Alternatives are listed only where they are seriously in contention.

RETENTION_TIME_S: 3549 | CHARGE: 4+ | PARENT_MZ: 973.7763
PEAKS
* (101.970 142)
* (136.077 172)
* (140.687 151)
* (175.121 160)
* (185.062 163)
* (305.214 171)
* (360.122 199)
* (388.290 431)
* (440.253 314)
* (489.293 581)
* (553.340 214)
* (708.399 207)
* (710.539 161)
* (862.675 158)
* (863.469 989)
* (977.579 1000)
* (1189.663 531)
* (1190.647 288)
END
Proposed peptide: (+42.01)-MEGAK(+304.21)PTLQLVYQAVQALYHDPDPSGK(+304.21)ER, toss-up
Measured neutral mass: 3891.076 Da
Annotated peaks:
Imm-Y 136.077
y1 175.121
b3 360.122
int PTLQ 440.253
y6++ 489.293
int PTLQL 553.340
b10++ 708.399
b5 863.469
y6 977.579
y8 1189.663

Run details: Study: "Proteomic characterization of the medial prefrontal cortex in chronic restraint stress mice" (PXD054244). Sample species: Mus musculus. Sample details: material: medial prefrontal cortex. Cleaved with trypsin. Instrument of acquisition: Orbitrap Fusion Lumos.